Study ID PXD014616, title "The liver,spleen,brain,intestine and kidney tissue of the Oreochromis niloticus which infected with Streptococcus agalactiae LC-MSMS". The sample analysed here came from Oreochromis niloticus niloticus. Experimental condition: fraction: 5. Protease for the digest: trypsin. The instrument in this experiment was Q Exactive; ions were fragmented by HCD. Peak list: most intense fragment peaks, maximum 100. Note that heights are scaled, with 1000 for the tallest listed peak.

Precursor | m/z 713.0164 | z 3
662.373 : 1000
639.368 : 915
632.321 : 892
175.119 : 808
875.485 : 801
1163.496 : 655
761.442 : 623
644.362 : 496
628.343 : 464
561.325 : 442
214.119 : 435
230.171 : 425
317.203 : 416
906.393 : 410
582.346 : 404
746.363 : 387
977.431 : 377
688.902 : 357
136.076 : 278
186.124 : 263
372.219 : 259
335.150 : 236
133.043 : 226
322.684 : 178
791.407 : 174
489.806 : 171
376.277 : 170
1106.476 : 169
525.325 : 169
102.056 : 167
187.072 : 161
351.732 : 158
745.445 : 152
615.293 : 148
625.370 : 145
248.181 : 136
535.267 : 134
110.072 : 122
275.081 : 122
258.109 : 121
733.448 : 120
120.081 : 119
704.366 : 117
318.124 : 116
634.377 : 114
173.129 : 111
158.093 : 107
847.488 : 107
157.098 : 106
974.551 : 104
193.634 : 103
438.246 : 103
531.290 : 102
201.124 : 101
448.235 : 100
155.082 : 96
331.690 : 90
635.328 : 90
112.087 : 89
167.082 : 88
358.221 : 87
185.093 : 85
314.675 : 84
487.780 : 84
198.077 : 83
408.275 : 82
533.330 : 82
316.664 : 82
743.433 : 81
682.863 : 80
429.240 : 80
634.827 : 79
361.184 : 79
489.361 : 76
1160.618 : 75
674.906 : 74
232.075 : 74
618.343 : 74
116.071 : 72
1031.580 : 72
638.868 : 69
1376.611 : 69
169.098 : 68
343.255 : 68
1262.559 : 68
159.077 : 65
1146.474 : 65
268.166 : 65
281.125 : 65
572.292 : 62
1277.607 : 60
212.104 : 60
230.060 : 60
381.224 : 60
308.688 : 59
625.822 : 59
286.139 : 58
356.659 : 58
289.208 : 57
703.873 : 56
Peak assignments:
175.119	y1 +R
335.150	y2 +C[Carbamidomethyl]
448.235	y3 +L
535.267	y4 +S
632.321	y5 +P
316.664	y5^2+
746.363	y6 +N
906.393	y7 +C[Carbamidomethyl]
977.431	y8 +A
1106.476	y9 +E
1163.496	y10 +G
1262.559	y11 +V
1376.611	y12 +N
317.203	b1 +[TMT6plex]-S
561.325	b3 +PF
662.373	b4 +T
761.442	b5 +V
875.485	b6 +N
974.551	b7 +V
1031.580	b8 +G
1160.618	b9 +E
158.093	y1-NH3
318.124	y2-NH3
615.293	y5-NH3
1146.474	y10-NH3
644.362	b4-H2O
743.433	b5-H2O
289.208	a1
533.330	a3
634.377	a4
733.448	a5
847.488	a6
157.098	internal VG
159.077	internal GE-CO
167.082	internal PS-H2O
173.129	internal TV-CO
185.093	internal PS
186.124	internal VN-CO
187.072	internal GE
201.124	internal TV
212.104	internal NP
214.119	internal VN
232.075	internal AC[Carbamidomethyl]
258.109	internal GEA
275.081	internal C[Carbamidomethyl]N
286.139	internal VGE
102.056	E immonium
112.087	R-NH3 immonium
120.081	F immonium
133.043	C(cam) immonium
230.171	tag ion
Proposed peptides:
1. [TMT6plex]-SPFTVNVGEAC[Carbamidomethyl]NPSLC[Carbamidomethyl]R	0.99
PTMs: a TMT 6/10/11-plex tag on the N-terminus, carbamidomethylation on C11 and carbamidomethylation on C16
Theoretical neutral mass: 2136.0295 Da
Error: -1.0 ppm
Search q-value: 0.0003
Protein match: Filamin A (flna, I3KN85)
Location: 468-484
Taxon: Oreochromis niloticus
Stretches of unproven order: P2-F3